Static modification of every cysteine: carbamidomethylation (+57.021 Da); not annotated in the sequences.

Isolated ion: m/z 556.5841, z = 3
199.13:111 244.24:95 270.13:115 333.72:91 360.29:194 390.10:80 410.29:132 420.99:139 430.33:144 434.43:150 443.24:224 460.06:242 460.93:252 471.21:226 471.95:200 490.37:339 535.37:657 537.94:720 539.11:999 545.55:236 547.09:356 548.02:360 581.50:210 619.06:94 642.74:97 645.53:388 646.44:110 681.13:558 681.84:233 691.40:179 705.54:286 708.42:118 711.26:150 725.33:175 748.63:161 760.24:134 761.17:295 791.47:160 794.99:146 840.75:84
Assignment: M[Oxidation]CAEAIVEGSEN[Deamidated]GKR
Confidence in the match: 95%
Runners-up: nothing close
PTMs: oxidation on M1 and deamidation on N12; Monoisotopic mass: 1666.7291 Da; Mass error: +0.8 ppm; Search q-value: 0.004; Measured neutral mass: 1666.730 Da; Residues whose order the peaks leave open: E4-A5, I6-V7, S10-N12, G13-R15
Fragment ions:
681.13,y13(2+)
645.53,y12(2+)
761.17,y14(2+)
460.93,b8(2+)
545.55,y10(2+)
360.29,y3
691.40,y6
748.63,y7
791.47,b7

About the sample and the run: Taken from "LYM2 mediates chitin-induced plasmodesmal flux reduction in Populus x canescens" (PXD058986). Sample organism: Populus tremula x Populus alba. The study asks whether poplar LYM2 paralogs and PcLYM2-2 splice variants are made as proteins and bind chitin. Leaf protein extracts of soil-grown grey poplar were enriched on chitin magnetic beads, and the pull-downs were separated by SDS-PAGE, digested in-gel and analysed by LC-MS/MS; there is no control group. Conditions of this sample: strain: INRA 717-1B4; material: leaf; extract: chitin bead affinity pull-down, SDS-PAGE gel slice in-gel tryptic digest. Proteolytic enzyme: trypsin. The instrument in this experiment was LTQ Orbitrap Velos. The fragment scans are low resolution (about ±0.5 m/z).